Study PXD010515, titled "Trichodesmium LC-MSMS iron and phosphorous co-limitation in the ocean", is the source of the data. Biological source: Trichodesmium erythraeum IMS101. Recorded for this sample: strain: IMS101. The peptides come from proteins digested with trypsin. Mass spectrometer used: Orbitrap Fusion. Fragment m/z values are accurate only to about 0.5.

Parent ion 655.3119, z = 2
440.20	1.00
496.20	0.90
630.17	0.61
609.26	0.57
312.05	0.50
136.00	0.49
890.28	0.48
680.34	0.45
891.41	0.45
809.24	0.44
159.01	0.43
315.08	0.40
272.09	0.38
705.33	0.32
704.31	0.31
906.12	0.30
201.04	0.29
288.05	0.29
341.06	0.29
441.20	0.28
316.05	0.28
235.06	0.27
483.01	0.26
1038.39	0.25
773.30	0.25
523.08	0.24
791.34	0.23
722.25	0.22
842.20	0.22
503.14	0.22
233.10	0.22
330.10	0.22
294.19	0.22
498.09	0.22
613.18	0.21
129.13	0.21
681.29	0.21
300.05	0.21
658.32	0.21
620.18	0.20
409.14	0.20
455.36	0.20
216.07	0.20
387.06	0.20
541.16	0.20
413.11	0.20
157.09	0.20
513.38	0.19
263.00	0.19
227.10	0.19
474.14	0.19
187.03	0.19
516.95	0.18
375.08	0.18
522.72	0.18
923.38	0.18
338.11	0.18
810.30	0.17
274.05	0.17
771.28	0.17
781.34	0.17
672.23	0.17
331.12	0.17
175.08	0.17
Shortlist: {"(-17.03)-QGFANEAISAYR": "99%"}
Modifications: cyclisation to pyroglutamate on the N-terminus; Chemical formula: C58H84N16O19; Explained intensity: 33%; Bonds covered: 9 of 11; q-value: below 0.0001; Order not fixed by the main ion series: Q1-F3
Fragment annotation:
440.20	1.00 ?
496.20	0.90 y4
630.17	0.61 b6
609.26	0.57 y5
312.05	0.50 ?
136.00	0.49 immonium Y
890.28	0.48 ?
680.34	0.45 y6
891.41	0.45 ?
809.24	0.44 y7
159.01	0.43 ?
315.08	0.40 ?
272.09	0.38 ?
705.33	0.32 ?
704.31	0.31 ?
906.12	0.30 ?
201.04	0.29 ?
288.05	0.29 a3
341.06	0.29 ?
441.20	0.28 ?
316.05	0.28 b3
235.06	0.27 ?
483.01	0.26 ?
1038.39	0.25 ?
773.30	0.25 ?
523.08	0.24 ?
791.34	0.23 y7-H2O
722.25	0.22 ?
842.20	0.22 ?
503.14	0.22 ?
233.10	0.22 ?
330.10	0.22 ?
294.19	0.22 ?
498.09	0.22 ?
613.18	0.21 b6-NH3
129.13	0.21 ?
681.29	0.21 y6 isotope
300.05	0.21 ?
658.32	0.21 ?
620.18	0.20 ?
409.14	0.20 y3
455.36	0.20 ?
216.07	0.20 ?
387.06	0.20 b4
541.16	0.20 ?
413.11	0.20 ?
157.09	0.20 y1-H2O
513.38	0.19 ?
263.00	0.19 ?
227.10	0.19 ?
474.14	0.19 ?
187.03	0.19 ?
516.95	0.18 ?
375.08	0.18 ?
522.72	0.18 ?
923.38	0.18 y8
338.11	0.18 y2
810.30	0.17 y7 isotope
274.05	0.17 ?
771.28	0.17 ?
781.34	0.17 ?
672.23	0.17 ?
331.12	0.17 ?
175.08	0.17 y1